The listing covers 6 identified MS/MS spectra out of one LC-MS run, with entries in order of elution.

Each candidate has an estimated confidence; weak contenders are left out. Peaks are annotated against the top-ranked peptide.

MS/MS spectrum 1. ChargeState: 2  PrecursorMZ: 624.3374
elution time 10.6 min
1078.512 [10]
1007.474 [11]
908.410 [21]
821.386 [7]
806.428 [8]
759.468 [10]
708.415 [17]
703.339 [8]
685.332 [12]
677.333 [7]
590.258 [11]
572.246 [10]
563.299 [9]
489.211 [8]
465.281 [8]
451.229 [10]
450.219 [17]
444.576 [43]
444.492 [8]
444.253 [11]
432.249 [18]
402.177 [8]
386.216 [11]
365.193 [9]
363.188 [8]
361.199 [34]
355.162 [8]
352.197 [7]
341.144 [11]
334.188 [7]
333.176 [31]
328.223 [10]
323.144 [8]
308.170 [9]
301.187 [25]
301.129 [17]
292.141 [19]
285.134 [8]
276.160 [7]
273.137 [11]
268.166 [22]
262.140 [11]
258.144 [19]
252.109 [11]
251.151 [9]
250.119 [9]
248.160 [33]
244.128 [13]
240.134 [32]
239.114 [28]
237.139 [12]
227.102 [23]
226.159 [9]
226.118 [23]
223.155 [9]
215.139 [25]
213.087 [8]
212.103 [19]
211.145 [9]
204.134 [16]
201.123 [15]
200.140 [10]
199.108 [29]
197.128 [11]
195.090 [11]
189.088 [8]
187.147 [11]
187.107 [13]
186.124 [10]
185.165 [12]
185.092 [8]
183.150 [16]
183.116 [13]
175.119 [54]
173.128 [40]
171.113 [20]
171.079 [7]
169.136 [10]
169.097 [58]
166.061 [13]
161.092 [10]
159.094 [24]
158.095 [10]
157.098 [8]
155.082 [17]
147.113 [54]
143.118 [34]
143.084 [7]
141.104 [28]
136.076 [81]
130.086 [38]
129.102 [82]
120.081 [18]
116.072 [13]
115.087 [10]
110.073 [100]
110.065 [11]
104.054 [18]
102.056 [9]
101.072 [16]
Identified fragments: immonium E = 102.056 | immonium H = 110.073 | y1-H2O = 129.102 | y1-NH3 = 130.086 | immonium Y = 136.076 | y1 = 147.113 | a2 = 161.092 | b2-H2O = 171.079 | b2 = 189.088 | y2-H2O = 258.144 | y2 = 276.160 | internal TLL = 328.223 | y3 = 333.176 | internal HTL-H2O = 334.188 | internal HTL = 352.197 | internal TYH = 402.177 | y4 = 432.249 | internal HTLL = 465.281 | b4 = 489.211 | b5-H2O = 572.246 | b5 = 590.258 | b6-H2O = 685.332 | b6 = 703.339 | y7 = 759.468
What it could be: {"STYHTLLVGEK": "near certain"}

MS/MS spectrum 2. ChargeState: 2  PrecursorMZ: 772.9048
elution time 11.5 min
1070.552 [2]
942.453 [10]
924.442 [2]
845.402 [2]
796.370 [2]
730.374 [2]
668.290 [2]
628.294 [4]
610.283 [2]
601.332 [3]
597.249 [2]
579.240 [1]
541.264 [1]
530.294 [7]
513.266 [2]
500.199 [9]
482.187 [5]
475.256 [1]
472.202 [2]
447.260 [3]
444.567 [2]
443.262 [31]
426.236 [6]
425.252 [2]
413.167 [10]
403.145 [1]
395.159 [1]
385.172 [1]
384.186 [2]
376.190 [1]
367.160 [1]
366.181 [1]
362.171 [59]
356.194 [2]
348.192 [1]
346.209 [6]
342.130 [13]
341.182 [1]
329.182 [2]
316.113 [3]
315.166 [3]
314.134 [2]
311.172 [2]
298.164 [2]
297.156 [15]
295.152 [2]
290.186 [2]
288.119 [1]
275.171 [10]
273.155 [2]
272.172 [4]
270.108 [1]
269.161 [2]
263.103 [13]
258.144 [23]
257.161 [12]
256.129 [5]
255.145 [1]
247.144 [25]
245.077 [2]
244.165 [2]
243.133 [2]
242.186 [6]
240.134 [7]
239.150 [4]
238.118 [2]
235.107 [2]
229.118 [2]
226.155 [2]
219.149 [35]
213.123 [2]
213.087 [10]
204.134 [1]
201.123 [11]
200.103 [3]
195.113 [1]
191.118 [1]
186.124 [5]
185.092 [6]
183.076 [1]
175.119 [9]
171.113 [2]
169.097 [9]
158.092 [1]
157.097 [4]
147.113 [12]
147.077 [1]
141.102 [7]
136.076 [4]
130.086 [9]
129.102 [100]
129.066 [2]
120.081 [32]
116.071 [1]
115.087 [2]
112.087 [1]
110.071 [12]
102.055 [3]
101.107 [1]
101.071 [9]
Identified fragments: immonium Q = 101.071 | immonium K = 101.107 | immonium E = 102.055 | immonium F = 120.081 | y1-H2O = 129.102 | y1-NH3 = 130.086 | internal PA-CO = 141.102 | y1 = 147.113 | internal SP-CO = 157.097 | internal PA = 169.097 | internal SP = 185.092 | internal AQ = 200.103 | internal DI-CO = 201.123 | internal PD = 213.087 | a2 = 219.149 | internal KP = 226.155 | internal DI = 229.118 | internal FD-CO = 235.107 | internal ASP-H2O = 238.118 | internal IK = 242.186 | internal DE = 245.077 | b2 = 247.144 | internal ASP = 256.129 | y2-H2O = 257.161 | y2-NH3 = 258.144 | internal FD = 263.103 | internal EAS-H2O = 270.108 | y2 = 275.171 | internal EAS = 288.119 | internal PAQ = 297.156 | internal DEA = 316.113 | y3-NH3 = 329.182 | internal KPD = 341.182 | internal PDE = 342.130 | y3 = 346.209 | b3 = 362.171 | internal FDI = 376.190 | internal SPAQ = 384.186 | internal EASP = 385.172 | internal DEAS = 403.145 | internal PDEA = 413.167 | y4-H2O = 425.252 | y4-NH3 = 426.236 | y4 = 443.262 | a4 = 447.260 | b4 = 475.256 | internal PDEAS = 500.199 | y5-NH3 = 513.266 | y5 = 530.294 | internal PDEASP = 597.249 | y6 = 601.332 | y7 = 730.374 | y8 = 845.402 | y9-H2O = 924.442 | y9 = 942.453 | y10 = 1070.552
What it could be: {"VFDIKPDEASPAQK": "near certain"}

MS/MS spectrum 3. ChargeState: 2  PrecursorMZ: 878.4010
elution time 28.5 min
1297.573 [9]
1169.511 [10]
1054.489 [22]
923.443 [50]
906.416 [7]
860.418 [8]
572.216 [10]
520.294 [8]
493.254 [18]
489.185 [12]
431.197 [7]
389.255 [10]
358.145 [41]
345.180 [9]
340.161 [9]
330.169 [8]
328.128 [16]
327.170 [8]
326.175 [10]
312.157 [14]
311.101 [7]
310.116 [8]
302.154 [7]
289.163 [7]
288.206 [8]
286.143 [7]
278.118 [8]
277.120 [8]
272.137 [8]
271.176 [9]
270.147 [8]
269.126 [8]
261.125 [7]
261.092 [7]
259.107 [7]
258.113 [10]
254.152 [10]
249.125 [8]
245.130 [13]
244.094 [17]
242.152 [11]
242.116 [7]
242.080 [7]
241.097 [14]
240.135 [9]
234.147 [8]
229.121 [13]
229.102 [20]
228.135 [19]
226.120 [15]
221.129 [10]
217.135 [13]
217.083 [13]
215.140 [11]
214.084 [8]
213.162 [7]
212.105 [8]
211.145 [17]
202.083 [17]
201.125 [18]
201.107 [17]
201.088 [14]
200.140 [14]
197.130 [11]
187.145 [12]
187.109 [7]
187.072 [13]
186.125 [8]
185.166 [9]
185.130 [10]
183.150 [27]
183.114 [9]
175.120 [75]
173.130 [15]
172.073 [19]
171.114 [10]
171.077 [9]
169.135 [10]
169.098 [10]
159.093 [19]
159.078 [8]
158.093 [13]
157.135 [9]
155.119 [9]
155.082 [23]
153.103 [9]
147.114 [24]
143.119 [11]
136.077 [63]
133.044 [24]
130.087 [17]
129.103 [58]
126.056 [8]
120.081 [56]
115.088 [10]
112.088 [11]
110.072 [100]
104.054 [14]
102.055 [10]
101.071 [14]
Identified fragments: immonium Q = 101.071 | immonium E = 102.055 | immonium M = 104.054 | immonium R-NH3 = 112.088 | immonium F = 120.081 | y1-NH3 = 158.093 | b2 = 172.073 | y1 = 175.120 | b3-H2O = 241.097 | b3-NH3 = 242.080 | b3 = 259.107 | y2-NH3 = 272.137 | y2 = 289.163 | internal PGF = 302.154 | b4-H2O = 328.128 | internal GSSL = 345.180 | internal PGFE = 431.197 | y4 = 493.254 | y8-NH3 = 906.416 | y8 = 923.443 | y9 = 1054.489 | y10 = 1169.511 | y11 = 1297.573
What it could be: {"NGSSLQDMPGFEGFNR": "near certain"}

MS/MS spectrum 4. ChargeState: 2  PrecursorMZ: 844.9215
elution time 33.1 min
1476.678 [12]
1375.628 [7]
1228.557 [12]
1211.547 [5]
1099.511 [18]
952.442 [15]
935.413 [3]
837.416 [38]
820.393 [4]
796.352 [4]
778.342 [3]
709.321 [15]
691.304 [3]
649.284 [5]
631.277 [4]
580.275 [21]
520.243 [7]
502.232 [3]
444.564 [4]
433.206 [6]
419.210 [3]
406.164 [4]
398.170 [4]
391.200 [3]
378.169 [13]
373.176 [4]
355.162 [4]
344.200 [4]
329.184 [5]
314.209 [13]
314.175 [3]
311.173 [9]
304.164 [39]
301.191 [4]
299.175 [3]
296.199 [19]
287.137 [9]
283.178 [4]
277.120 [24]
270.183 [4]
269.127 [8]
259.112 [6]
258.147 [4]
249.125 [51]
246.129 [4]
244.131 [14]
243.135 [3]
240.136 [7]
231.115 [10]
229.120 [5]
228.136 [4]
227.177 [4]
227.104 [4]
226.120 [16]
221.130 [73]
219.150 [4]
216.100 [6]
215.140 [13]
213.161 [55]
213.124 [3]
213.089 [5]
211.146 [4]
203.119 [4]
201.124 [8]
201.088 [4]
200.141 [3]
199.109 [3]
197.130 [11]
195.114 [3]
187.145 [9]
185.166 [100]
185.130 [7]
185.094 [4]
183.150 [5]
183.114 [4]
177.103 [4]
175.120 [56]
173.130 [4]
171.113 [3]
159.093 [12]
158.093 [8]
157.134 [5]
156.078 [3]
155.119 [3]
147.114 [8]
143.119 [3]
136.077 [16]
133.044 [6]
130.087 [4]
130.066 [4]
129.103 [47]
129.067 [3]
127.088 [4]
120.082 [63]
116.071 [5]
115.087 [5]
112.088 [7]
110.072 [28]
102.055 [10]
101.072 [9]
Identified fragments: immonium E = 102.055 | immonium R-NH3 = 112.088 | immonium F = 120.082 | y1-NH3 = 158.093 | y1 = 175.120 | a2 = 185.166 | internal IT-CO = 187.145 | internal IT-H2O = 197.130 | b2 = 213.161 | internal IT = 215.140 | internal TF-CO = 221.130 | internal TF-H2O = 231.115 | internal KE-H2O = 240.136 | internal DK = 244.131 | internal TF = 249.125 | internal KE = 258.147 | internal FE = 277.120 | y2-NH3 = 287.137 | b3-H2O = 296.199 | y2 = 304.164 | b3 = 314.209 | internal DKE-H2O = 355.162 | internal DKE = 373.176 | internal TFE = 378.169 | internal FDK = 391.200 | internal EFE = 406.164 | y6++ = 419.210 | y3 = 433.206 | internal EFDK = 520.243 | y4 = 580.275 | y5-H2O = 691.304 | y5 = 709.321 | y6-NH3 = 820.393 | y6 = 837.416 | y7-NH3 = 935.413 | y7 = 952.442 | y8 = 1099.511 | y9 = 1228.557 | y10 = 1375.628 | y11 = 1476.678
What it could be: {"VITFEFDKEFEER": "near certain"}

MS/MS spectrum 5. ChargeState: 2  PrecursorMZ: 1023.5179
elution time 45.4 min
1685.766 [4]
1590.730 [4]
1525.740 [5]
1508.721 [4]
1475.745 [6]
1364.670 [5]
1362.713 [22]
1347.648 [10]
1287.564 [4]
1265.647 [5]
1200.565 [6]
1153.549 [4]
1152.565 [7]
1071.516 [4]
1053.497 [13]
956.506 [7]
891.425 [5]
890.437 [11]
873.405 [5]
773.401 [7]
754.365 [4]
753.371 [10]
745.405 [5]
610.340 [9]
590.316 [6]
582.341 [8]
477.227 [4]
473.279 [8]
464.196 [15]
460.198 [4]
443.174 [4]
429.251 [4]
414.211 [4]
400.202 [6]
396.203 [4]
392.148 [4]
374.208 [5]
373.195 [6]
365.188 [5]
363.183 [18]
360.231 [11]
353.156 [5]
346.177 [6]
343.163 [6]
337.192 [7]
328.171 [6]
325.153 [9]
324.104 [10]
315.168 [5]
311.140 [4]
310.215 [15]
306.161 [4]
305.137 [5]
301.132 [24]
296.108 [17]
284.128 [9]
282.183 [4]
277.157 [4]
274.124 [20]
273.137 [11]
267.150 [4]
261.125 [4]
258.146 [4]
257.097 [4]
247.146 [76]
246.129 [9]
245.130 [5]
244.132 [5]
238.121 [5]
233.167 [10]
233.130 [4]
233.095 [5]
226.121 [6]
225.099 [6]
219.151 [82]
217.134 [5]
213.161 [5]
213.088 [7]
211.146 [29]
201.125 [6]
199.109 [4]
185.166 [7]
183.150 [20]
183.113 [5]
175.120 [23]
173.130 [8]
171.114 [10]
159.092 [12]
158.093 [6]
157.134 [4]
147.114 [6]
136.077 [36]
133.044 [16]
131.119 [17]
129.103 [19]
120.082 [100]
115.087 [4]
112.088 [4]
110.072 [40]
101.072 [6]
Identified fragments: immonium H = 110.072 | immonium R-NH3 = 112.088 | immonium F = 120.082 | immonium C(cam) = 133.044 | immonium Y = 136.077 | y1-NH3 = 158.093 | y1 = 175.120 | internal PL-CO = 183.150 | internal VL-CO = 185.166 | internal PL = 211.146 | internal VL = 213.161 | a2 = 219.151 | internal YP-CO = 233.130 | internal LC(cam)-CO = 246.129 | b2 = 247.146 | internal YP = 261.125 | internal YH-CO = 273.137 | internal LC(cam) = 274.124 | internal YL = 277.157 | internal C(cam)Y-CO = 296.108 | internal YH = 301.132 | y2 = 306.161 | internal PLV = 310.215 | internal C(cam)Y = 324.104 | b3 = 360.231 | y3 = 363.183 | internal VLC(cam) = 373.195 | internal YPL = 374.208 | internal VYH = 400.202 | y4-NH3 = 460.198 | internal YHY = 464.196 | internal YPLV = 473.279 | y4 = 477.227 | y5 = 590.316 | internal PLVYH = 610.340 | y6 = 753.371 | internal PLVYHY = 773.401 | y7-NH3 = 873.405 | y7 = 890.437 | y14-NH3++ = 891.425 | y8 = 1053.497 | y9 = 1152.565 | y10 = 1265.647 | y11 = 1362.713 | y12-NH3 = 1508.721
What it could be: {"FVLC(cam)YPLVYHYLNGMR as its M+1 isotope": "near certain"}

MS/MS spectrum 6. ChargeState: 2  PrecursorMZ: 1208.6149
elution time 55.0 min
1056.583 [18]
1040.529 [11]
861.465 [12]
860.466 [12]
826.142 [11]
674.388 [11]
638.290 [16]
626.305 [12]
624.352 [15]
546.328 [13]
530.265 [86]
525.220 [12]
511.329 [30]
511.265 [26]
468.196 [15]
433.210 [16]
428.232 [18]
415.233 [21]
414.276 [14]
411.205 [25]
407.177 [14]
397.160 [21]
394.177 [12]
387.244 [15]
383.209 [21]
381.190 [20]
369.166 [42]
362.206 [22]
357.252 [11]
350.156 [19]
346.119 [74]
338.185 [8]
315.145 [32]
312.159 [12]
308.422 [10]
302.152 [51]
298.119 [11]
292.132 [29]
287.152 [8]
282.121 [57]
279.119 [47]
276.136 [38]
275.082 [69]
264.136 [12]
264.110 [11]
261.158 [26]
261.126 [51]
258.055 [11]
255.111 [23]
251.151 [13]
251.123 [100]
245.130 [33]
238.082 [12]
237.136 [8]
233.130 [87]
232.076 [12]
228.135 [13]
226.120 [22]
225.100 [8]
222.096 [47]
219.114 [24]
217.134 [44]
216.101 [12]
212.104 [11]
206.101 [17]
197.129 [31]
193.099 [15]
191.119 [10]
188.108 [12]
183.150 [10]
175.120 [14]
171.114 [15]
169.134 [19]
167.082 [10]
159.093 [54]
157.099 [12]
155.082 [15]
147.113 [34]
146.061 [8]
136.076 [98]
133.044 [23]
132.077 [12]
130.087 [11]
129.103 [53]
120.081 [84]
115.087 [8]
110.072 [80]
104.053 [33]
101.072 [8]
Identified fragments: immonium Q = 101.072 | immonium M = 104.053 | immonium F = 120.081 | y1-H2O = 129.103 | y1-NH3 = 130.087 | immonium Y = 136.076 | y1 = 147.113 | immonium W = 159.093 | a2 = 251.123 | y2 = 261.158 | internal FAG = 276.136 | b2 = 279.119 | internal AGY = 292.132 | internal PFG = 302.152 | internal DPV = 312.159 | b3 = 350.156 | y3 = 362.206 | internal PVW = 383.209 | b4 = 407.177 | y4-H2O = 415.233 | internal WQL = 428.232 | internal FGLD = 433.210 | internal PFGLD = 530.265 | y5 = 546.328 | internal PVWQL = 624.352 | y6 = 674.388 | y7 = 860.466 | y7 13C = 861.465 | y9 = 1056.583
What it could be: {"MFAGYPYPFGLDPVWQLATNK as its M+1 isotope": "very likely"}

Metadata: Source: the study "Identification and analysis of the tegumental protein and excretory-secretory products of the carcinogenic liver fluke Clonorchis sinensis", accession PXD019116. Species in the dataset: Rattus norvegicus and Clonorchis sinensis. Recorded for this sample: time: adult stage. Protein digestion was performed with trypsin. Spectra from LTQ Orbitrap Elite.